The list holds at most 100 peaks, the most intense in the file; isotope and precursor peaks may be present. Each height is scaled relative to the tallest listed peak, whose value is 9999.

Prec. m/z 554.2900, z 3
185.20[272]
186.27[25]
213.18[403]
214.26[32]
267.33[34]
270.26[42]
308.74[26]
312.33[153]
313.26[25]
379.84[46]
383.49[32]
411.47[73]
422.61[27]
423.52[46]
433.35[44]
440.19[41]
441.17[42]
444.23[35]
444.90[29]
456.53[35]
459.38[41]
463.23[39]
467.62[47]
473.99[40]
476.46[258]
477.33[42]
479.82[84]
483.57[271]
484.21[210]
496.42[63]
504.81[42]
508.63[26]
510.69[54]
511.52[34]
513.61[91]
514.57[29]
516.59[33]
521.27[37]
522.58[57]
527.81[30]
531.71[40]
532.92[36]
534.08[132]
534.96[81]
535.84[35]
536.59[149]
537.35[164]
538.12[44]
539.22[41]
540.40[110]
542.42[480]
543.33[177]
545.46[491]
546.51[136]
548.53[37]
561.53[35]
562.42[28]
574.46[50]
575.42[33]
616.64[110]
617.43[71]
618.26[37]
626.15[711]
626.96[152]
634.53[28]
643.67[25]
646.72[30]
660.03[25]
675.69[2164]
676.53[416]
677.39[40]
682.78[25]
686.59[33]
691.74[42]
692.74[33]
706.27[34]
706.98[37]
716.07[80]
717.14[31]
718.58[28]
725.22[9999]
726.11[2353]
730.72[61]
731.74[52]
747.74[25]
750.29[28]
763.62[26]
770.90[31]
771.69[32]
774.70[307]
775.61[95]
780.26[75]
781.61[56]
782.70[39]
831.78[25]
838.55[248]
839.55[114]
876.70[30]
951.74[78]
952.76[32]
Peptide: LVVVEYAESHSVNSK
Confidence: probable, 90%
PTMs: none
Molecular formula: C73H117N19O25
Theoretical neutral mass: 1659.8468 Da
Share of listed intensity explained: 59%
Bonds covered: 3 of 14
Stretches of unproven order: L1-V2, E5-K15
Annotated peaks: 725.22 y13^2, 675.69 y12^2, 626.15 y11^2, 213.18 b2, 185.20 a2

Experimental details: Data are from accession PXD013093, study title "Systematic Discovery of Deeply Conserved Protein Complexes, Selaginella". Sample: Selaginella moellendorffii. Conditions of this sample: run type: fraction series; material: green tissue; extract: native protein extract, size exclusion chromatography; fraction: SEC fraction 30. Proteins were cut into peptides with trypsin. Tandem mass spectra were obtained on Orbitrap Fusion Lumos. Fragment tolerance: 0.5 m/z.